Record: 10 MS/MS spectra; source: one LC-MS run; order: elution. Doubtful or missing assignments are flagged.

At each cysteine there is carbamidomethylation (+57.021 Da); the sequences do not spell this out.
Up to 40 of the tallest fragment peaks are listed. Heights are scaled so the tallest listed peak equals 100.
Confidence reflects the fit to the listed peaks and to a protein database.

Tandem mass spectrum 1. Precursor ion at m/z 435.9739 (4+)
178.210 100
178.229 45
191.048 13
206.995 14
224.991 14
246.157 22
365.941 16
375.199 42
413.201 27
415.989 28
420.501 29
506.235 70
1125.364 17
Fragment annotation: b10^2 = 506.235; y3 = 375.199; b8^2 = 413.201; y2 = 246.157
Putative IDs:
1) RSASASHQADIK[GG]EAR (confidence 90%)

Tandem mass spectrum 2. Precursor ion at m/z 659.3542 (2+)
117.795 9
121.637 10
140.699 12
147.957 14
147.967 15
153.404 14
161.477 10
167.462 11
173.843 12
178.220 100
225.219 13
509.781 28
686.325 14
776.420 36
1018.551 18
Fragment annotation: y7 = 776.420; y8^2 = 509.781; y8 = 1018.551
Putative IDs:
1) EAVK[GG]EIQTSAK (confidence 60%)
2) another sequence or form (confidence 40%)

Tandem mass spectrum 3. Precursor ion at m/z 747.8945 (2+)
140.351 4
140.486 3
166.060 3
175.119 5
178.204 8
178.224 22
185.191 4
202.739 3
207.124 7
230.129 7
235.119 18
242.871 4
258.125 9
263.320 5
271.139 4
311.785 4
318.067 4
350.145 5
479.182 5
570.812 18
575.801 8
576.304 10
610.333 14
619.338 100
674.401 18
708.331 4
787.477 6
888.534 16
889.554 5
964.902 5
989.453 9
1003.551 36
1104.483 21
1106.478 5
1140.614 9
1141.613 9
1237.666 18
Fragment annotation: y10^2 = 619.338; y8 = 1003.551; y5 = 674.401; int(PH) = 235.119; y10 = 1237.666; y9^2 = 570.812; y7 = 888.534; y10-H2O^2 = 610.333; b2 = 258.125; y9 iso1 = 1141.613; y9 = 1140.614; a2 = 230.129; int(PH-CO) = 207.124; y6 = 787.477; y1 = 175.119; int(PHD) = 350.145
Putative IDs:
1) AWPHDTIGSLK[GG]R (confidence 99%)

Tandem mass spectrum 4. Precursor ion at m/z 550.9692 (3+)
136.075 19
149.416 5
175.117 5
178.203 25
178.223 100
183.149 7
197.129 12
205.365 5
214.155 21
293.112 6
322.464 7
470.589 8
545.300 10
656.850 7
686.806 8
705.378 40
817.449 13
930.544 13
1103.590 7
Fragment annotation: y12^2 = 705.378; a2 = 214.155; y6 = 817.449; y7 = 930.544; prec-NH3^3 = 545.300; y12^3 = 470.589; y11^2 = 656.850; y1 = 175.117
Putative IDs:
1) QLPSSHALEAK[GG]LSR (confidence 90%)

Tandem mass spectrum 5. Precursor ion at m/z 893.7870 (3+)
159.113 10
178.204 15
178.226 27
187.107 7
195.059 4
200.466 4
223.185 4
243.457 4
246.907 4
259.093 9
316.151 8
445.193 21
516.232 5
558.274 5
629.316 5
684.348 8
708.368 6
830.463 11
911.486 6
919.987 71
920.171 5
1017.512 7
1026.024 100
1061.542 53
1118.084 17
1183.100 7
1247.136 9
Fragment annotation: y18^2 = 1026.024; y16^2 = 919.987; y19^2 = 1061.542; b4 = 445.193; y20^2 = 1118.084; y8 = 830.463; a2 = 159.113; int(EE) = 259.093; y22^2 = 1247.136; b3 = 316.151; b2 = 187.107; y18-NH3^2 = 1017.512; b6 = 629.316; b5 = 558.274
Putative IDs:
1) SVEEIAPDPSEAK[GG]RPEPPSTSTLK (confidence 90%)

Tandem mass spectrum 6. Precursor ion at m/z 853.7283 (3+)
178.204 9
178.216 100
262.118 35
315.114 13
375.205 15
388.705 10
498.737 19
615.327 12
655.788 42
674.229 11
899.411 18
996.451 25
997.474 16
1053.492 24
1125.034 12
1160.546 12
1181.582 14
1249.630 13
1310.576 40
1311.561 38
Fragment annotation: y12^2 = 655.788; y12 = 1310.576; b2 = 262.118; y9 = 996.451; y10 = 1053.492; y9^2 = 498.737; y8 = 899.411; b3 = 375.205; b9 = 1249.630; int(PCG) = 315.114; int(K[GG]MLQ) = 615.327
Putative IDs:
1) FNLMEK[GG]MLQPCGPPADKPEEN (confidence 90%)

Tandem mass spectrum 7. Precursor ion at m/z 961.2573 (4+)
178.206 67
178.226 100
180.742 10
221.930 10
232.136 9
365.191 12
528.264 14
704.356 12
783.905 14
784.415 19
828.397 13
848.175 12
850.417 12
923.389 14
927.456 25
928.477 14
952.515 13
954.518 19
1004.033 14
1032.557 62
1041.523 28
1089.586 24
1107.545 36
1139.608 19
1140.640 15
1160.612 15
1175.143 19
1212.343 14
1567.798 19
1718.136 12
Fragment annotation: y10 = 1107.545; b9 = 1041.523; b8 = 927.456; b4 = 528.264; y14^2 = 783.905; b7 = 828.397; b3 = 365.191
Putative IDs:
1) NIHYNSVVNPNK[GG]ATIGVGLGLPSFKPGFAEQSLMK (confidence 55%)
2) NIHYNSVVNPNKATIGVGLGLPSFK[GG]PGFAEQSLMK (confidence 5%)
3) another sequence or form (confidence 40%)

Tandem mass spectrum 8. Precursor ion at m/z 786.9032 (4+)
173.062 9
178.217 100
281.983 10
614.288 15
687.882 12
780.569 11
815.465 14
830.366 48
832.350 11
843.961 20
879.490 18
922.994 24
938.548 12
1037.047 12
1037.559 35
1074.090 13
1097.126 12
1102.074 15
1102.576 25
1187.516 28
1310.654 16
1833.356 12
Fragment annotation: b7 = 830.366; b10 = 1187.516; y15^2 = 922.994; y14^2 = 879.490; b5 = 614.288; y17^2 = 1037.047
Putative IDs:
1) RNDDISELEDLSELEDLKDAK[GG]LQTLK (confidence 30%)
2) RNDDISELEDLSELEDLK[GG]DAKLQTLK (confidence 25%)
3) RNDDISELEDLSELEDLKDAKLQTLK[GG] (confidence 5%)
4) another sequence or form (confidence 40%)

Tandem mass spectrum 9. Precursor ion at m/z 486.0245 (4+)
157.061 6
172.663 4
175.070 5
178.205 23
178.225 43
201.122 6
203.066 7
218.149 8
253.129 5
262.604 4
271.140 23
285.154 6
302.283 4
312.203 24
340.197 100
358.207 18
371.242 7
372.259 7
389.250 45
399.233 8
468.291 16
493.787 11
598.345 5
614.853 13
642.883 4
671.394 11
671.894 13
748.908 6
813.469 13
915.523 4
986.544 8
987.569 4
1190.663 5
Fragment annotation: y10^2 = 614.853; y14^2 = 813.469; y11^2 iso1 = 671.894; y11^2 = 671.394; y9^2 = 493.787; y2 = 218.149; b2 = 203.066; y2-NH3 = 201.122; a2 = 175.070; y8 = 915.523
Putative IDs:
1) SDLGNLLK[GG]ALGRLEEAK (confidence 90%)

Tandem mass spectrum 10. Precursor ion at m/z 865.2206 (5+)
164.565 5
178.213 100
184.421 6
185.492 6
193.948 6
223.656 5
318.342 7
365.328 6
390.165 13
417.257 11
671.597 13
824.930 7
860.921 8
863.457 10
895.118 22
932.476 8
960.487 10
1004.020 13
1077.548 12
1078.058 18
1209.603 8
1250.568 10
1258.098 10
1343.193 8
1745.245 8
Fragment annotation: y23^3 = 895.118; y18^2 iso1 = 1078.058; int(PYE) = 390.165; y17^2 = 1004.020; y18^2 = 1077.548; y2 = 417.257; y16^2 = 960.487; b12 = 1250.568; y13^2 = 824.930
Putative IDs:
1) LQSGQFGDVGFNPYEPAVDFFSGDVMIHPVTNRPADK[GG]R (confidence 60%)
2) another sequence or form (confidence 40%)

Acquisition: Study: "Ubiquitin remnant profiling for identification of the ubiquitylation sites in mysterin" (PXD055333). The sample was sourced from Homo sapiens. Cleaved with trypsin. For these measurements the instrument was Orbitrap Fusion Lumos and fragmentation was done by HCD.